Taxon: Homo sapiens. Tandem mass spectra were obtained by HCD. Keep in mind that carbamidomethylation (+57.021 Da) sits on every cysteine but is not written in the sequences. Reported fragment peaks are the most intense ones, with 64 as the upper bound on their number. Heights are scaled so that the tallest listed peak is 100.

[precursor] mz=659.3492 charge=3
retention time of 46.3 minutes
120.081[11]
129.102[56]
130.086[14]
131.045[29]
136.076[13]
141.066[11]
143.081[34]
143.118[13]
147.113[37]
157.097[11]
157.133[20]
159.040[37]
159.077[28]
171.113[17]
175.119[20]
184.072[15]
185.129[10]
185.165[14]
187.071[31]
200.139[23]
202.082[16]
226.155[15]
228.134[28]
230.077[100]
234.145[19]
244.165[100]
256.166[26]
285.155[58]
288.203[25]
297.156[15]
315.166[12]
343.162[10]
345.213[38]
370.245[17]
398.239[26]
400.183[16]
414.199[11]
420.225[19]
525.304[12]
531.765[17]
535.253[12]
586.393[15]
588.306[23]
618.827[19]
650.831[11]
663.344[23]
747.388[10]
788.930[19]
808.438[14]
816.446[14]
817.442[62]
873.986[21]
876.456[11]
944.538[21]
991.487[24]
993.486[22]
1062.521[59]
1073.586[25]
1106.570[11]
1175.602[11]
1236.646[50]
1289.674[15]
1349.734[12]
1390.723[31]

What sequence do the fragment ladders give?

A precursor at m/z 659.3492 with charge 3+ means a neutral mass of 1975.026 Da.

y ladder, starting at 19.018 for water plus a proton, read from the C-terminus:
y1 147.113: +128.095 = K
y2 244.165: +97.052 = P
y3 345.213: +101.048 = T
y5 586.393: +241.180 = tentatively K + L/I, order unknown
y7 816.446: +230.053 = possibly D + D
y8 944.538: +128.092 = K
y9 1073.586: +129.048 = E
y10 1236.646: +163.060 = Y
y11 1349.734: +113.088 = L/I
The whole peptide (MH+) lies 626.30 above the last y ion, matching a stretch of undetermined residues

b series (read from the N-terminus; start 1.007, a proton):
b1 159.040: +158.033 = D with the terminal +43.01
b2 230.077: +71.037 = A
b3 343.162: +113.085 = L/I
b4 400.183: +57.021 = G

The complement of y 1349.734 lies 227.12 from b 400.183: tentatively A + R, or L/I + N, or Q + V, order unknown

These steps get as far as [Carbamyl]-DALG[gap 227.12]LYEK[gap 230.053][gap 241.180]TPK, leaving the gaps open. L = Leu or Ile.

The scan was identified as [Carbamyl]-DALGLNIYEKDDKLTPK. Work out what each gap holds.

227.12: LN, 227.127 by calculation
230.053: DD, 230.054 by calculation
241.180: KL, 241.179 by calculation
Its calculated mass is 1975.026 Da, and the precursor gives 1975.026.

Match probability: 99%
Explained peaks: 147.113 = y1; 244.165 = y2; 345.213 = y3; 586.393 = y5; 816.446 = y7; 944.538 = y8; 1073.586 = y9; 1236.646 = y10; 618.827 = y10^2; 1349.734 = y11; 788.930 = y13^2; 817.442 = y14^2; 873.986 = y15^2; 159.040 = b1; 230.077 = b2; 343.162 = b3; 400.183 = b4; 129.102 = y1-H2O; 130.086 = y1-NH3; 226.155 = y2-H2O; 808.438 = y14-H2O^2; 131.045 = a1; 202.082 = a2; 315.166 = a3; 143.118 = LG-CO internal; 157.133 = AL-CO internal; 171.113 = LG internal; 185.129 = AL internal; 200.139 = LN-CO internal; 228.134 = LN internal; 285.155 = GLN internal; 398.239 = LGLN internal; 136.076 = imm. Y